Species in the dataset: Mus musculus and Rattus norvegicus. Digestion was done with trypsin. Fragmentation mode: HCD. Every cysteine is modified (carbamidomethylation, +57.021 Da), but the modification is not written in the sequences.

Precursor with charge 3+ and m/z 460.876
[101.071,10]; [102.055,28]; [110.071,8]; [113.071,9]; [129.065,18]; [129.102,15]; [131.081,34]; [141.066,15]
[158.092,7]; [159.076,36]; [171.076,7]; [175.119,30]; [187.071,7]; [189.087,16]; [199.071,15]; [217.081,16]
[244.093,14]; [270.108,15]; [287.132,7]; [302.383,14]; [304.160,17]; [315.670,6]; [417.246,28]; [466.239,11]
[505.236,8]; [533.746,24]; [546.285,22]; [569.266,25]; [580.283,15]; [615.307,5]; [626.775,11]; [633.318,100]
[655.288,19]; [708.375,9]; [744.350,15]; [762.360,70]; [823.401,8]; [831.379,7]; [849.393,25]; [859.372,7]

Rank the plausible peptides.
AGDAGGEDKNSFGR, 99%

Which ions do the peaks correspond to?
101.071 a2
102.055 imm E
129.065 b2
158.092 y1-NH3
175.119 y1
244.093 b3
466.239 y4
505.236 y9(2+)
533.746 y10(2+)
569.266 y11(2+)
580.283 y5
626.775 y12(2+)
655.288 y13(2+)
708.375 y6
823.401 y7

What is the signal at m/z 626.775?
m/z 626.775 is identified as y12(2+), representing the last 12 residues (DAGGEDKNSFGR), charge 2+.

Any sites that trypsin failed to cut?
Total missed: 1 (after K9).

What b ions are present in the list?
b2 and b3.